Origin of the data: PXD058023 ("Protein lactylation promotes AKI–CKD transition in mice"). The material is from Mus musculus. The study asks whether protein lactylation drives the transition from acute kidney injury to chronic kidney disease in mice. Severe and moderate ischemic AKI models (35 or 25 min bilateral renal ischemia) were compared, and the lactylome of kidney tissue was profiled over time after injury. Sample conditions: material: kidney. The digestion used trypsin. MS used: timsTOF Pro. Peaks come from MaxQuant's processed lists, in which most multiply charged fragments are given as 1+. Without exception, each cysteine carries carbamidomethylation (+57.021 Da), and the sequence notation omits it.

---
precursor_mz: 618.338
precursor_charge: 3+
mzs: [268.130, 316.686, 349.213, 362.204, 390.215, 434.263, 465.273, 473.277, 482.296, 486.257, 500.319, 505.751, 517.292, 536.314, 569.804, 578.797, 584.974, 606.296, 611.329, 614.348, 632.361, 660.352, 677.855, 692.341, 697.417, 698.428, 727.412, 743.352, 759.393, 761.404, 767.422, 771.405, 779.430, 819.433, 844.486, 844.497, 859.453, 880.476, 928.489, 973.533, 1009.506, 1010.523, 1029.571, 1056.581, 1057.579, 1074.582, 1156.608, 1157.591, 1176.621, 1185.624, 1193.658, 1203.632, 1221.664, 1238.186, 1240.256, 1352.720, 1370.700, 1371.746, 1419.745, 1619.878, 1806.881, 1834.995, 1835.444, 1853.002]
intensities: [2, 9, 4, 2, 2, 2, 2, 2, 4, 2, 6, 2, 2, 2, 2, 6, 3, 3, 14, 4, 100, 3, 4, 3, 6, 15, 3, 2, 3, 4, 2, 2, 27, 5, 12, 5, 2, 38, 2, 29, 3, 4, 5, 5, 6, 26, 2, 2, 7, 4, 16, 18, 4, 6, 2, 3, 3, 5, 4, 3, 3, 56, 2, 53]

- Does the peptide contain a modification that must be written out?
  Yes: hydroxyisobutyrylation on K6.

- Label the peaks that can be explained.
  - y4, 434.263
- y6, 632.361
- y6++, 316.686
- y7, 779.430
- y7++, 390.215
- y8, 880.476
- y9, 1009.506
- y10, 1156.608
- y10++, 578.797
- y11, 1370.700
- y14++, 819.433
- b6, 697.417
- b6++, 349.213
- b7, 844.497
- b8, 973.533
- b9, 1074.582
- b10, 1221.664
- b10++, 611.329
- b12, 1419.745
- y5-H2O, 517.292
- y6-H2O, 614.348
- y7-H2O, 761.404
- y11-H2O, 1352.720
- y14-H2O, 1619.878
- b5-H2O, 465.273
- b9-H2O, 1056.581
- b10-H2O, 1203.632
- a10, 1193.658
- parent, 1853.002
- internal K(hib)F, 362.204
- internal PGLK(hib), 482.296
- internal PTSVT, 486.257
- b9-H2O isotope, 1057.579

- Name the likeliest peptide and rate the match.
  KSPGLK(hib)FETFPTSVTK
Posterior probability: 0.90
Next best: -

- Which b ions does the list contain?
  b6, b7, b8, b9, b10 and b12.

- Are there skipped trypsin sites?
  The count is 1, after K1.

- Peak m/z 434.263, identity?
  It is y4 at m/z 434.263: the last 4 residues (SVTK), charge 1+.